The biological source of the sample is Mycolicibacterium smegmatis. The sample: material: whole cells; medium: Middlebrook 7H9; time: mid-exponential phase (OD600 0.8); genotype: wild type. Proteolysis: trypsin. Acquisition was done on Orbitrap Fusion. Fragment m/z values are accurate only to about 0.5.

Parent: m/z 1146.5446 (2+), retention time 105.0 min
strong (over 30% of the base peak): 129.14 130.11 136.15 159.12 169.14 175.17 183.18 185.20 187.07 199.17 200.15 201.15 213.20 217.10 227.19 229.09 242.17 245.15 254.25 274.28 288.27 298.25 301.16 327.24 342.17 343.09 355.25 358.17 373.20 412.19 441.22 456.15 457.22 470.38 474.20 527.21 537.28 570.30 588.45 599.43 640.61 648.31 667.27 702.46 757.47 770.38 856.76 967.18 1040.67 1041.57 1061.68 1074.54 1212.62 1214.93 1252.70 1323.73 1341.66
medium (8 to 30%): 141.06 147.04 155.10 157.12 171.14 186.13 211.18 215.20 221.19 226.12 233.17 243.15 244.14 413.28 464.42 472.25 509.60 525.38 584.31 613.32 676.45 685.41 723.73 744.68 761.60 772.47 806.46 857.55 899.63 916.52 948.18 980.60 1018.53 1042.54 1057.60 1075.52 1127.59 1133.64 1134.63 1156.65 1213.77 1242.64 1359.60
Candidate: KFAGEDVGFVDEVEAYFDVR (90%)
Mods: none
Formula: C105H150N24O34
Theoretical neutral mass: 2291.0746 Da
Error: +0.0 ppm
Share of listed intensity explained: 12%
Measured neutral mass: 2291.075 Da
Order not fixed by the main ion series: K1-D6, V7-F9, E12-V13, A15-D18
Assignments: 274.28 (y2+), 175.17 (y1+), 136.15 (Imm-Y), 770.38 (y6+), 648.31 (b6+), 1341.66 (y11+), 157.12 (y1-H2O+), 1242.64 (y10+), 1127.59 (y9+), 899.63 (y7+)